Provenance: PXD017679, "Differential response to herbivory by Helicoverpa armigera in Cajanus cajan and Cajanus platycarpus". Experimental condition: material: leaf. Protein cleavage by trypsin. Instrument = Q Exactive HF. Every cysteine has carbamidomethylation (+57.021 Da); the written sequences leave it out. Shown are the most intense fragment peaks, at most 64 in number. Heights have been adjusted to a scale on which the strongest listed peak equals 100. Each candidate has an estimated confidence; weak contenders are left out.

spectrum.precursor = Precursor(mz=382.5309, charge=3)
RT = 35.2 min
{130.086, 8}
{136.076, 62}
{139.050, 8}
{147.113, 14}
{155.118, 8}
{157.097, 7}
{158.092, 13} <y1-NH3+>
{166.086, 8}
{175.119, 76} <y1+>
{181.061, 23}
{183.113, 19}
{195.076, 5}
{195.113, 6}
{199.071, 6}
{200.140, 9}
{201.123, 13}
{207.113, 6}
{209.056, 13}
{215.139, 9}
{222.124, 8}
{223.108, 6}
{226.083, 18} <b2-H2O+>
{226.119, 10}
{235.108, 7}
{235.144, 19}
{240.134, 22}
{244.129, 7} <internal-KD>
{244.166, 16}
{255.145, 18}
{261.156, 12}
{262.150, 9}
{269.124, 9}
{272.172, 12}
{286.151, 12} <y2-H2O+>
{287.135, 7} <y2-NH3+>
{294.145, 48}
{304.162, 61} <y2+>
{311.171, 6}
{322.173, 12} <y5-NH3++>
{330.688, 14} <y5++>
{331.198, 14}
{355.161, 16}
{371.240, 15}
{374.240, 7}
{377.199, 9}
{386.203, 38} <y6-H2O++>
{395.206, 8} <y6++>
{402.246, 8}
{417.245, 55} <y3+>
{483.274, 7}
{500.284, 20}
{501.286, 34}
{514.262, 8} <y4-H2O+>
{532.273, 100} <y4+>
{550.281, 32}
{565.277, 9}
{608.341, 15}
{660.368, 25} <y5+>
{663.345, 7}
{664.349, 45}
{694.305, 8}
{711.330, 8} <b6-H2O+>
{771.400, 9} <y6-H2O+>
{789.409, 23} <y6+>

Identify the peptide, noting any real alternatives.
ENIEKDIER (high, 99%)